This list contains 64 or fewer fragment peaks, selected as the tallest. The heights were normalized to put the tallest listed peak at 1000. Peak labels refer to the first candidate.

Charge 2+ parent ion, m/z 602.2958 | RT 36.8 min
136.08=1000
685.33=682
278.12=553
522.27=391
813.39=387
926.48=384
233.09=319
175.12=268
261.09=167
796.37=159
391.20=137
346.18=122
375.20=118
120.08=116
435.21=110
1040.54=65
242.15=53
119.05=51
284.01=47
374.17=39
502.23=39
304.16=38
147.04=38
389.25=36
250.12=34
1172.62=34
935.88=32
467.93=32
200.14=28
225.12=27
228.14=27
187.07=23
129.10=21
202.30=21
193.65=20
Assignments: imm(F) at 120.08 | imm(Y) at 136.08 | y1 at 175.12 | internal-NL-28 at 200.14 | internal-NL at 228.14 | internal-LQ at 242.15 | a2 at 250.12 | b2-17 at 261.09 | b2 at 278.12 | y2 at 304.16 | b3-17 at 374.17 | y3 at 375.20 | b3 at 391.20 | b4-17 at 502.23 | y4 at 522.27 | y5 at 685.33 | y6-17 at 796.37 | y6 at 813.39 | y7 at 926.48 | y8 at 1040.54
Best candidate: YNLQYFAER
Match confidence: secure
Theoretical neutral mass: 1202.5720 Da
Precursor error: +4.2 ppm
Intensity explained: 83%
Protein: ELMO domain-containing protein 1 (ELMOD1, Q8N336)
Residues: 182-190
Neutral mass: 1202.577 Da

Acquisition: Species sampled: Homo sapiens. The method of fragmentation was HCD.